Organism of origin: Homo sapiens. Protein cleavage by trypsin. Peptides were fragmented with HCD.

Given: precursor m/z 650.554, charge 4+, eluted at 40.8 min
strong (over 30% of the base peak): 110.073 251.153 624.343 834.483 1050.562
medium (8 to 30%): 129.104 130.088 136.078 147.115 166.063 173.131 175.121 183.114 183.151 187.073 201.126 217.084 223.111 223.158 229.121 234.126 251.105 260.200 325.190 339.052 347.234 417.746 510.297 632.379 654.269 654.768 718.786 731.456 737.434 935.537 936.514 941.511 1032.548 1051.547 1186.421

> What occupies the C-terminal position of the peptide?
Lysine, i.e. K.

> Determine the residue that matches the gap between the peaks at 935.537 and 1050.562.
With a residue mass of 115.027, aspartate (D) matches the gap of 115.025.

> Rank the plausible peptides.
IHSANHMDDNDGELDTPINYSLK
Reliability: 0.99
Other candidates: none found

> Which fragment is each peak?
| m/z | ion |
|---|---|
| 834.483 | y7 |
| 251.153 | b2 |
| 624.343 | y5 |
| 1050.562 | y9 |
| 110.073 | imm H |
| 136.078 | imm Y |
| 737.434 | y6 |
| 718.786 | b13(2+) |
| 129.104 | y1-18 |
| 935.537 | y8 |
| 201.126 | int. SL |
| 417.746 | y7(2+) |
| 223.111 | int. YS-28 |
| 229.121 | int. LD |
| 147.115 | y1 |
| 654.768 | b12(2+) M+1 |
| 1032.548 | y9-18 |
| 347.234 | y3 |
| 654.269 | b12(2+) |
| 217.084 | int. DT |
| 173.131 | int. SL-28 |
| 130.088 | y1-17 |
| 223.158 | a2 |
| 510.297 | y4 |
| 260.200 | y2 |
| 251.105 | int. YS |
| 187.073 | int. GE |
| 325.190 | int. PIN |
| 183.114 | int. SL-18 |

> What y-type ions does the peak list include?
y1, y2, y3, y4, y5, y6, y7, y8 and y9.

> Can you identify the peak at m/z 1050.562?
m/z 1050.562 is assigned as y9, that is, the last 9 residues (DTPINYSLK), charge 1+.